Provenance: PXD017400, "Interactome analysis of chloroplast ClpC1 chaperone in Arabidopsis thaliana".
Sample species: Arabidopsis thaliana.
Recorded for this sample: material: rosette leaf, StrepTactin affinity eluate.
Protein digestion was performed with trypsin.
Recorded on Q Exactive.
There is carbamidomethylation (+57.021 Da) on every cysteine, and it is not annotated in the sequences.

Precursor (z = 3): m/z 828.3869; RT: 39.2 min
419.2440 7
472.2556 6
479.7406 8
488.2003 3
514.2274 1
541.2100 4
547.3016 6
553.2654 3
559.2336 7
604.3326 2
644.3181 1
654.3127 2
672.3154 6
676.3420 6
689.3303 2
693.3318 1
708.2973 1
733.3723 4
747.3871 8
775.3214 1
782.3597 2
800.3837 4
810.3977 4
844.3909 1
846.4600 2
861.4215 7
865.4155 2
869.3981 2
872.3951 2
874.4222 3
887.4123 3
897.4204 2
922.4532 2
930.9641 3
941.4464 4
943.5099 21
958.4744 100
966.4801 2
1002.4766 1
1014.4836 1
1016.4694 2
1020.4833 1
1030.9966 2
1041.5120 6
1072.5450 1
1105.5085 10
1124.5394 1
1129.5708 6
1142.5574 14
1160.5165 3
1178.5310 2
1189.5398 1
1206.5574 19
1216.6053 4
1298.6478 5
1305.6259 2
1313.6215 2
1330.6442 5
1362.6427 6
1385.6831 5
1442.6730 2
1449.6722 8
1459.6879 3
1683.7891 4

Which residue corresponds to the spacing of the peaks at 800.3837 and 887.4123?
That is a gap of 87.0286, so it matches serine (S) (residue mass 87.0320).

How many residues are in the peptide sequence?
23 residues.

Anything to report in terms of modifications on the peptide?
Yes, this peptide carries oxidation on M15.

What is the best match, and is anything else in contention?
* SAAEEALQSFSGVTM(+15.99)PNAEQPFR	0.99

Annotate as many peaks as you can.
419.2440 = y3+; 479.7406 = y8++; 488.2003 = b5+; 547.3016 = y4+; 553.2654 = y9++; 559.2336 = b6+; 644.3181 = y11-H2O++; 654.3127 = b7-H2O+; 672.3154 = b7+; 676.3420 = y5+; 747.3871 = y6+; 782.3597 = b8-H2O+; 800.3837 = b8+; 844.3909 = y7-NH3+; 861.4215 = y7+; 869.3981 = b9-H2O+; 887.4123 = b9+; 897.4204 = y16-H2O++; 941.4464 = y8-NH3+; 958.4744 = y8+; 1016.4694 = b10-H2O+; 1041.5120 = y9-CH4SO+; 1105.5085 = y9+; 1142.5574 = y10-CH4SO+; 1160.5165 = b12-H2O+; 1178.5310 = b12+; 1189.5398 = y10-NH3+; 1206.5574 = y10+; 1298.6478 = y12-CH4SO+; 1305.6259 = y11+; 1362.6427 = y12+; 1385.6831 = y13-CH4SO+; 1449.6722 = y13+; 1683.7891 = y15+
Probably mixed in: SALVTTAYDVENSGEPIEDLATGK (3+), giving 604.3326 = y6+; 733.3723 = y7+; 846.4600 = y8+; 922.4532 = b9+; 943.5099 = y9+; 1072.5450 = y10+; 1129.5708 = y11+; 1216.6053 = y12+; 1330.6442 = y13+; 1459.6879 = y14+